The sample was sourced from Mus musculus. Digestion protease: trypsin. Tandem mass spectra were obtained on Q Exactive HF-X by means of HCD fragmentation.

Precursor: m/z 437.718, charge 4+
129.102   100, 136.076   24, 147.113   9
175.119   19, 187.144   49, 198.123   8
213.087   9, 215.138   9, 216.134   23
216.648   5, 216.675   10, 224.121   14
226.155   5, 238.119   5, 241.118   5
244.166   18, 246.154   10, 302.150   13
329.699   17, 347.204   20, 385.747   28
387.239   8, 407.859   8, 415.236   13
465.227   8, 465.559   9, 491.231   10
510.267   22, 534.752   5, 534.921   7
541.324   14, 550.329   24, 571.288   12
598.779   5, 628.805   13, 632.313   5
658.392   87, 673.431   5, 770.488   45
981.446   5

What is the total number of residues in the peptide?
Residues: 14.

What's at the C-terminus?
Arginine, R.

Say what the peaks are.
136.08 → Y immonium
175.12 → y_1
238.12 → b_4-NH3^2
241.12 → b_2-NH3
246.15 → y_2
347.20 → y_3
465.23 → y_11^3
465.56 → y_11^3 isotope
510.27 → y_4
571.29 → y_9^2
628.81 → y_10^2

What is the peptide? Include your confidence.
- KEPHDVRNFDYTAR (almost certain, 99%)

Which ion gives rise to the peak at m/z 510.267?
It is y_4 at m/z 510.267: the last 4 residues (YTAR), charge 1+.

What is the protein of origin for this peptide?
ATP-dependent RNA helicase DHX29 (Dhx29, Q6PGC1), residues 357 to 370.

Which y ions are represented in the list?
y1, y2, y3, y4, y9, y10 and y11.

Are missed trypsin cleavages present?
2, C-terminal to K1 and R7.